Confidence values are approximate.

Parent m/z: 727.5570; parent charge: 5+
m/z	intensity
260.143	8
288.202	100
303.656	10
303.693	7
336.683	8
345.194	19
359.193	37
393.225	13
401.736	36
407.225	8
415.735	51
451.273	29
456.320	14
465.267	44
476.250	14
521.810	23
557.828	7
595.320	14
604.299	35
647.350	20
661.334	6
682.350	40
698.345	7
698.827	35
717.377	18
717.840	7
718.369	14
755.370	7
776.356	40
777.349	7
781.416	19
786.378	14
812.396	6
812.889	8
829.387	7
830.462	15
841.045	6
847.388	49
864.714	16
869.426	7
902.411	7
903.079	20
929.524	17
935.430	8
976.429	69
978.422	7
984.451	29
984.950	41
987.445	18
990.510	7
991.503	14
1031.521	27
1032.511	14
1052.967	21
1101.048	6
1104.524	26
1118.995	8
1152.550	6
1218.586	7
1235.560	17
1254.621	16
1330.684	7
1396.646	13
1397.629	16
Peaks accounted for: 288.202 -> y2 +LR | 776.356 -> y7 | 847.388 -> y8 +A | 976.429 -> y9 +E | 1104.524 -> y10 +K | 1235.560 -> y11 +M | 717.840 -> y13++ +AQ | 984.451 -> y18++ | 1052.967 -> y19++ +H | 841.045 -> y23+++ | 864.714 -> y24+++ +A | 902.411 -> y25+++ +L | 935.430 -> y26+++ +V | 604.299 -> b5 | 717.377 -> b6 +L | 359.193 -> b6++ | 830.462 -> b7 +I | 415.735 -> b7++ | 929.524 -> b8 +V | 465.267 -> b8++ | 521.810 -> b9++ +L | 991.503 -> b18++ | 661.334 -> b18+++ | 829.387 -> y8-H2O | 407.225 -> b7-NH3++ | 260.143 -> int. MK | 984.950 -> y18++ M+1
Candidate sequences: {"SKNHHLIVLAEGVMHGEEFAAQMKEAGDNSDLR": "99%"}
Mods: none; Molecular formula: C154H245N47O51S2; Calculated mass: 3632.7464 Da; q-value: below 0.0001; Protein match: ATP-dependent 6-phosphofructokinase (pfkA, Q8DTX6); Protein positions: 213-245; Order not shown by the fragments: S1-H5, E11-M14, G16-E18, F19-A20, A21-Q22, G27-D31, L32-R33

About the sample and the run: Organism: Streptococcus mutans serotype C. Digestion of the proteins employed trypsin. Which instrument? Q Exactive HF.